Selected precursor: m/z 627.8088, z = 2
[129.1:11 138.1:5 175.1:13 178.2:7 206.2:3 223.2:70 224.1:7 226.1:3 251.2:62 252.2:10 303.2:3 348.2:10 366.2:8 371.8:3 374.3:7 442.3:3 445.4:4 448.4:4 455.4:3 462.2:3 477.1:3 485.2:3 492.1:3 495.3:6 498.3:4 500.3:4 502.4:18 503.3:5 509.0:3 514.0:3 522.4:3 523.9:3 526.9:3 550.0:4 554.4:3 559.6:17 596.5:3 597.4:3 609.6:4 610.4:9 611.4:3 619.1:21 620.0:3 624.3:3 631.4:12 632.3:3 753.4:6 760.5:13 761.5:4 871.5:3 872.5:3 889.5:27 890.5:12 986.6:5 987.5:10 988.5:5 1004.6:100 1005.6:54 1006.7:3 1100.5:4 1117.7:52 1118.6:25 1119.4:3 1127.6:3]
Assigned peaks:
ion	m/z
y_1	175.1
y_2	303.2
y_3	374.3
y_4	502.4
y_5	631.4
y_6	760.5
y_7	889.5
y_7²⁺	445.4
y_8	1004.6
y_9	1117.7
y_9²⁺	559.6
b_2	251.2
b_3	366.2
b_4	495.3
b_5	624.3
b_6	753.4
y_7-H2O	871.5
y_7-NH3	872.5
y_8-H2O	986.6
y_8-NH3	987.5
y_9-NH3	1100.5
b_3-H2O	348.2
a_2	223.2
prec-H2O²⁺	619.1
y_4 isotope	503.3
y_5 isotope	632.3
y_6 isotope	761.5
y_7 isotope	890.5
y_8-NH3 isotope	988.5
y_8 isotope	1005.6
y_9 isotope	1118.6
Possible peptides:
1) HLDEEEKAQR	near certain, 99%
Modified residues: none | Chemical formula: C51H83N17O20 | Share of listed intensity explained: 81% | Neutral mass: 1253.603 Da | Residues the ladder does not order: none

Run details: Taxon: Trypanosoma brucei. Experimental condition: strain: procyclic form 29-13; material: mitochondrial extract; extract: streptavidin pulldown of biotinylated proteins; genotype: RESC8-TurboID, RESC14 RNAi. The protease used was trypsin. Mass spectrometer Orbitrap Fusion Lumos, fragmentation HCD. Low-resolution MS/MS; allow 0.5 m/z on fragment masses.